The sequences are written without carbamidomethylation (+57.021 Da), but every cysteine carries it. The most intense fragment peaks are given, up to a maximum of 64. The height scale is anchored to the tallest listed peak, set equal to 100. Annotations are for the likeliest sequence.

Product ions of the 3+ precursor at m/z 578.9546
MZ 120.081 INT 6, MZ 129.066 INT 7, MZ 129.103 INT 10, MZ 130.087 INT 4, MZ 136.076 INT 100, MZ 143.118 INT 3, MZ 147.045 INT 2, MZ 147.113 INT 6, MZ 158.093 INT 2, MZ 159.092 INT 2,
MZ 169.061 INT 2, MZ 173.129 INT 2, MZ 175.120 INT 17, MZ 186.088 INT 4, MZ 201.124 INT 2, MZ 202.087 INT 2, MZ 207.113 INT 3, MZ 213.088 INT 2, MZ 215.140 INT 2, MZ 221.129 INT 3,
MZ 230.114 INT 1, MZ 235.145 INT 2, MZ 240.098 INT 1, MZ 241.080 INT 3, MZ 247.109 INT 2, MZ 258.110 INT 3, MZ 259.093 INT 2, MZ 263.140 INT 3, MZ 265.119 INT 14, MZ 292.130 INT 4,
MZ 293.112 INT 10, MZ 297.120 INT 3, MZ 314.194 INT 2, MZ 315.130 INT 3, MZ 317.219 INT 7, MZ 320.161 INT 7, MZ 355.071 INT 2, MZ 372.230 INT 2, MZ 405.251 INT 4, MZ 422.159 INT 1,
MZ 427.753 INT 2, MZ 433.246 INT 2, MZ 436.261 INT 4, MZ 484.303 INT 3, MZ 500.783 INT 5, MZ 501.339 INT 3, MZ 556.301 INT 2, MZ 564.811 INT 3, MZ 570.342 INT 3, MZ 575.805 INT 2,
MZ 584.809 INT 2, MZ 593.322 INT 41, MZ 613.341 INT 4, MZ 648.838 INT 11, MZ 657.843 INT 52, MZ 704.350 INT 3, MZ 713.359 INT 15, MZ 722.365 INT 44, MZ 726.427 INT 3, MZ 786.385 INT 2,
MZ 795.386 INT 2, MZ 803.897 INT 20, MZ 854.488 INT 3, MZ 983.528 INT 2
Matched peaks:
immonium Y	136.076
y11++	657.843
y12++	722.365
y10++	593.322
y13++	803.897
y1	175.120
y12-H2O++	713.359
int. YE-CO	265.119
y11-H2O++	648.838
int. YE	293.112
b2	129.066
y8++	500.783
b3	292.130
y7++	436.261
int. GQ	186.088
y5-NH3	613.341
y6-NH3	726.427
int. EGQ-H2O	297.120
y4-NH3	484.303
int. EGQ	315.130
y9++	564.811
y7-NH3	854.488
int. EE-H2O	241.080
int. QE	258.110
y8-NH3	983.528
y10-NH3++	584.809
y2-NH3	314.194
y1-NH3	158.093
y13-NH3++	795.386
int. EE	259.093
y9-NH3++	556.301
y6++	372.230
int. QE-CO	230.114
int. QE-H2O	240.098
int. YEE	422.159
Match: GAYEEGQEQLEAVRR
How sure: 99%
Chemical formula: C72H115N23O27
Explained intensity: 81%
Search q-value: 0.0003
Observed mass: 1733.842 Da
Order not fixed by the main ion series: G1-A2, L10-R14

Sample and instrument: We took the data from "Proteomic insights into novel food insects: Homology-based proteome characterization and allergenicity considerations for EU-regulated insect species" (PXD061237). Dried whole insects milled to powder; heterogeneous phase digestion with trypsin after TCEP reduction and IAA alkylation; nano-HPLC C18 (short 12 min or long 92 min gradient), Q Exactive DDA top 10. The sample: material: dried whole insect powder. Digestion: trypsin. Instrument: Q Exactive HF.